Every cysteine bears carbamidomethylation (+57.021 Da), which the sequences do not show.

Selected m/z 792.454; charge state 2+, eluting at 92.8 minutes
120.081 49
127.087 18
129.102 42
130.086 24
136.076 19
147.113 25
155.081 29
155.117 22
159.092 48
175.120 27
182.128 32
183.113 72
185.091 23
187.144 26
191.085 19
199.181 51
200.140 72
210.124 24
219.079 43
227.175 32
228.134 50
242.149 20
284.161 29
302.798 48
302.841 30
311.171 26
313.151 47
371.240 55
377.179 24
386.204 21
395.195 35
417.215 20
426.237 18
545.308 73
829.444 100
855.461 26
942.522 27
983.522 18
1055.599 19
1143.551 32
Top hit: QVTTVLLPSQLQEK
Confidence: 90%
Lower-ranked matches: none
PTMs: none
Calculated mass: 1582.8930 Da
Cleavages seen: 5 of 13
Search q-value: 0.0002
Organism: Proteus mirabilis
Measured neutral mass: 1582.893 Da
Order not fixed by the main ion series: Q1-V2, T3-V5, P8-E13
Identified fragments:
120.081 49 ?
127.087 18 ?
129.102 42 y1-H2O
130.086 24 y1-NH3
136.076 19 ?
147.113 25 y1
155.081 29 ?
155.117 22 ?
159.092 48 ?
175.120 27 ?
182.128 32 ?
183.113 72 ?
185.091 23 ?
187.144 26 ?
191.085 19 ?
199.181 51 ?
200.140 72 a2
210.124 24 b2-H2O
219.079 43 ?
227.175 32 ?
228.134 50 b2
242.149 20 ?
284.161 29 ?
302.798 48 ?
302.841 30 ?
311.171 26 b3-H2O
313.151 47 internal PSQ
371.240 55 ?
377.179 24 ?
386.204 21 y3-H2O
395.195 35 ?
417.215 20 ?
426.237 18 internal LPSQ
545.308 73 ?
829.444 100 y7
855.461 26 ?
942.522 27 y8
983.522 18 ?
1055.599 19 y9
1143.551 32 ?

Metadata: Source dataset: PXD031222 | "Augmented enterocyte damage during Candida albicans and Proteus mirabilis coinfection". The study covers Candida albicans and Proteus mirabilis HI4320. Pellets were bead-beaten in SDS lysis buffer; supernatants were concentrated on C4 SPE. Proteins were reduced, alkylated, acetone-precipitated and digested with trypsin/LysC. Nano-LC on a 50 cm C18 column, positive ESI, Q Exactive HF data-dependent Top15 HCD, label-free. Sample conditions: strain: HI4320; medium: KBM cell culture medium; treatment: none (unconditioned medium); time: 5 h. Peptides were produced with trypsin as the protease. Measured on Q Exactive HF.